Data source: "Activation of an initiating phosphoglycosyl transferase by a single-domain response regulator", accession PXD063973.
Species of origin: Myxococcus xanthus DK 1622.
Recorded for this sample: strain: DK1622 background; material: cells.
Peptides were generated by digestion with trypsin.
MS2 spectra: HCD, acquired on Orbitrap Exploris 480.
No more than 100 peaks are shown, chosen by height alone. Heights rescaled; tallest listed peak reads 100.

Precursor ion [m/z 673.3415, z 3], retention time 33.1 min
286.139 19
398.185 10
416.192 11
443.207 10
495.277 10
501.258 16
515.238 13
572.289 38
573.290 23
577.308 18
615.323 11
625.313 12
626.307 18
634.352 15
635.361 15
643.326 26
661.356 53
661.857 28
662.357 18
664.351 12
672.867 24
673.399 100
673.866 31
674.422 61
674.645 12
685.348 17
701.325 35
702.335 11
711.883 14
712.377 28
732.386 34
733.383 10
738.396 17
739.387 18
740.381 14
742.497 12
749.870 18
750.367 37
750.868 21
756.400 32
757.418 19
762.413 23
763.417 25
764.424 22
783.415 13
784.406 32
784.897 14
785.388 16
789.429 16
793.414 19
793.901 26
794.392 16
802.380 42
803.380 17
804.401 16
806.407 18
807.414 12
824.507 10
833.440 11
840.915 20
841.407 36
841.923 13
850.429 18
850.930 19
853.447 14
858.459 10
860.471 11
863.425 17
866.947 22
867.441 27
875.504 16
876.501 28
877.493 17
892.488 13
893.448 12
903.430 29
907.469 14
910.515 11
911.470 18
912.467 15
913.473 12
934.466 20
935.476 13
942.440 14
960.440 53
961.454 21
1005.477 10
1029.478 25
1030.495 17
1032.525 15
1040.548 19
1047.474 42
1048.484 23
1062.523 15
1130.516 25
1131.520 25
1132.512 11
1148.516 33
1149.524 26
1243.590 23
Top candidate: ADVFYTPALHDSLAGWVR
Conf.: fairly high, 90%
Modified residues: none
Chemical formula: C94H136N24O26
Calculated monoisotopic mass: 2017.0058 Da
Intensity explained: 14%
Protein match: N-succinylarginine dihydrolase (astB, Q1DDF6)
Position in protein: 381-398
Fragment matches: 1040.548 is y9+; 577.308 is y10++; 661.356 is y12++; 711.883 is y13++; 793.414 is y14++; 866.947 is y15++; 286.139 is b3+; 784.406 is y14-H2O++; 784.897 is y14-NH3++; 907.469 is y16-H2O++; 661.857 is y12++ iso1; 662.357 is y12++ iso2; 867.441 is y15++ iso1